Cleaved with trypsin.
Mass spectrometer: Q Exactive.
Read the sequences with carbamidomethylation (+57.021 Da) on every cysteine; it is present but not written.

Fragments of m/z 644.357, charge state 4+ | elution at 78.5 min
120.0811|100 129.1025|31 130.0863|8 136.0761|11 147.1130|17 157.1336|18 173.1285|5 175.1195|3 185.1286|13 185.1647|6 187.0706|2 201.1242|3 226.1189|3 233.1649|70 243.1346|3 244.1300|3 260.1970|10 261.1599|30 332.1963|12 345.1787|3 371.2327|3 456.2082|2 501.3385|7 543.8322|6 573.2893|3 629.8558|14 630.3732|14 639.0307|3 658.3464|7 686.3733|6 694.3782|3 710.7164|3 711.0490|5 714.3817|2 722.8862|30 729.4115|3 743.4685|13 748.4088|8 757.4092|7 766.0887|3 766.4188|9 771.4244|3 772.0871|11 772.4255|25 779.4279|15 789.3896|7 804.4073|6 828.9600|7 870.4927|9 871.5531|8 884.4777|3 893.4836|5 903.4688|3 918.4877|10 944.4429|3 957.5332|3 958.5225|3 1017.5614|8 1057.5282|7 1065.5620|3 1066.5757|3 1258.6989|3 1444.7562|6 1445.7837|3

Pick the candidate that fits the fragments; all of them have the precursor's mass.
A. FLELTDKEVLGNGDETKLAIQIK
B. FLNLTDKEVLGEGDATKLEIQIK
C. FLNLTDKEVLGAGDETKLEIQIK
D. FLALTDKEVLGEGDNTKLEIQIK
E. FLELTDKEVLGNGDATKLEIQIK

Answer: D
Compare the matched b and y ions: 5 for A, 8 for B, 8 for C, 24 for D and 8 for E.

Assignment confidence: very high, 99%
Peak assignments:
120.0811: immonium F
129.1025: y1-H2O
130.0863: y1-NH3
147.1130: y1
157.1336: int LA-CO
185.1286: int LA
187.0706: int GE
233.1649: a2
243.1346: int LE
244.1300: int DK
260.1970: y2
261.1599: b2
332.1963: b3
345.1787: int TDK
371.2327: y3-NH3
501.3385: y4
543.8322: y9++
629.8558: y11++
630.3732: y5
694.3782: y12++
710.7164: y19+++
711.0490: y19+++ iso1
714.3817: y13-NH3++
722.8862: y13++
743.4685: y6
748.4088: y20+++
772.0871: y21+++
772.4255: b7-NH3
779.4279: y14++
828.9600: y15++
871.5531: y7
884.4777: y16-H2O++
893.4836: y16++
918.4877: b8
957.5332: y17++
1017.5614: b9
1065.5620: y19++
1258.6989: y11
1444.7562: y13